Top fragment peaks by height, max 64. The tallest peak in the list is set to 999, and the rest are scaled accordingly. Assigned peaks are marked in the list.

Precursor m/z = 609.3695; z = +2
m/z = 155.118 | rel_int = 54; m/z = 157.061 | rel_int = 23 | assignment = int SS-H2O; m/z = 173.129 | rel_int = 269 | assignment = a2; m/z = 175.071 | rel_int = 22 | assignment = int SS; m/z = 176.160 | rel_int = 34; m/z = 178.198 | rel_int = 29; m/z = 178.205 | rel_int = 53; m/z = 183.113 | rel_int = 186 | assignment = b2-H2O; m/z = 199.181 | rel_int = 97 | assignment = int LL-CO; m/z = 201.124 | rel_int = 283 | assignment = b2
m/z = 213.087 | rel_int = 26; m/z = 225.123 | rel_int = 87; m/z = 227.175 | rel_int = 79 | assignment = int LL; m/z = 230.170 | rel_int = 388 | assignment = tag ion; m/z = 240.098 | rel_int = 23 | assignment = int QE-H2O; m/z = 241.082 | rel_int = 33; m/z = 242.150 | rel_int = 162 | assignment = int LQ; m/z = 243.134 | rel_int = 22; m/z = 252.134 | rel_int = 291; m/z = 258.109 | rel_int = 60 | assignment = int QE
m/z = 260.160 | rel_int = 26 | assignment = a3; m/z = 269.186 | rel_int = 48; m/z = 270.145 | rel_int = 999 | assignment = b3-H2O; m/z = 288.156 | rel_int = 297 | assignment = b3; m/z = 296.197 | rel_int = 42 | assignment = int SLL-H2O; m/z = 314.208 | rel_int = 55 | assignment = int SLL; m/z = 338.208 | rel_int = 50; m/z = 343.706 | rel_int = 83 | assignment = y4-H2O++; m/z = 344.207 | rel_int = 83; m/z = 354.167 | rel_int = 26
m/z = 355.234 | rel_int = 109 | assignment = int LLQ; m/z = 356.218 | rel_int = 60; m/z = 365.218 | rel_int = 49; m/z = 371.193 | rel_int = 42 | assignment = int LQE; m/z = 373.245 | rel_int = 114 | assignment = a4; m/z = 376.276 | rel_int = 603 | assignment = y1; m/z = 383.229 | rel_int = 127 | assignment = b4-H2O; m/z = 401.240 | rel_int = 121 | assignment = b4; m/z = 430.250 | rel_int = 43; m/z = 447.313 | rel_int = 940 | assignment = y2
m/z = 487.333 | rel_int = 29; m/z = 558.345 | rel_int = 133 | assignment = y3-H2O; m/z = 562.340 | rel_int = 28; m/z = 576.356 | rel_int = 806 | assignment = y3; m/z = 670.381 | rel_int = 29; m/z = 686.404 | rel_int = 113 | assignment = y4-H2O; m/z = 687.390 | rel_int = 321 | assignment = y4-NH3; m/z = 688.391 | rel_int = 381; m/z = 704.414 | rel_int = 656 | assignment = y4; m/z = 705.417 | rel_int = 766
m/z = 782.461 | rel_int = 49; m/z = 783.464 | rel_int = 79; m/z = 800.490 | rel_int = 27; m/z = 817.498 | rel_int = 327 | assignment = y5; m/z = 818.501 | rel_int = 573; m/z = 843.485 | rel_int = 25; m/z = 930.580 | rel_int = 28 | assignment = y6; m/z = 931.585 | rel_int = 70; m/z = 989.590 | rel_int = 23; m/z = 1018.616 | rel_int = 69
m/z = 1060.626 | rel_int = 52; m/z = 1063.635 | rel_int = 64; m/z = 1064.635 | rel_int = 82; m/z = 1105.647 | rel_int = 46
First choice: ISSLLQEAK[TMT6plex]
Est. probability: 0.99
Modified residues: a TMT 6/10/11-plex tag on K9
Theoretical neutral mass: 1216.7230 Da
Precursor error: +1.2 ppm
Share of listed intensity explained: 69%
Taxon: Mus musculus

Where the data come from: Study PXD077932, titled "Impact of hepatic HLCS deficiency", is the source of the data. The sample was sourced from Mus musculus. Conditions of this sample: run type: fraction series; material: liver; genotype: Hlcs floxed; time: 24 h fasted; tmt mix: eGFP-injected control and iCre-injected Hlcs liver knockout; fraction: 1. For digestion, trypsin was used. The instrument in this experiment was Orbitrap Fusion Lumos; ions were fragmented by HCD.